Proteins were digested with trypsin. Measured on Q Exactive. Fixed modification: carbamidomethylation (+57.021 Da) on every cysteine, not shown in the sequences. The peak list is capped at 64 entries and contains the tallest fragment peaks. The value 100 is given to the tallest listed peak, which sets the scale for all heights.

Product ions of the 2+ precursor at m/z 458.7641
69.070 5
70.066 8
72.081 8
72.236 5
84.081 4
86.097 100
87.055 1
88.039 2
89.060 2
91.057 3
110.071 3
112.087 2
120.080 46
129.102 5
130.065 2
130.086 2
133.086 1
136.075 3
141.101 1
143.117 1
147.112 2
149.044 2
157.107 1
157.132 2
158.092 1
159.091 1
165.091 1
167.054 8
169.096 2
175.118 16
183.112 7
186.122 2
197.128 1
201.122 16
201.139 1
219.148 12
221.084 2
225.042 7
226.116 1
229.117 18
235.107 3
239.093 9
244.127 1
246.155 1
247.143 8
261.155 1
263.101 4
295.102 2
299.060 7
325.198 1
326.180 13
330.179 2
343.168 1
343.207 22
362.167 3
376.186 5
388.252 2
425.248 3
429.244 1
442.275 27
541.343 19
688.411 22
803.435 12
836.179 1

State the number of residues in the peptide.
Number of residues: 8.

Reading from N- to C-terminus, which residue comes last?
R, that is, arginine.

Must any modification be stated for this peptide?
Yes. Modification(s): deamidation on N2.

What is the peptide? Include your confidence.
IN(+0.98)FVVPAR
Est. probability: 99%

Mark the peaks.
  86.097 immonium L/I
  120.080 immonium F
  442.275 y4
  343.207 y3
  688.411 y6
  541.343 y5
  229.117 b2
  175.118 y1
  201.122 a2
  326.180 y3-NH3
  803.435 y7
  219.148 internal-FV-CO
  72.081 immonium V
  247.143 internal-FV
  70.066 immonium P
  376.186 b3
  263.101 internal-N(+0.98)F
  425.248 y4-NH3
  362.167 internal-N(+0.98)FV
  235.107 internal-N(+0.98)F-CO
  112.087 immonium R-NH3
  169.096 internal-PA
  141.101 internal-PA-CO
  325.198 y3-H2O
  197.128 internal-VP
  158.092 y1-NH3
  246.155 y2
  157.107 y1-H2O

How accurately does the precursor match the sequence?
The mass error is -4.5 ppm, as the calculated m/z is 458.7662.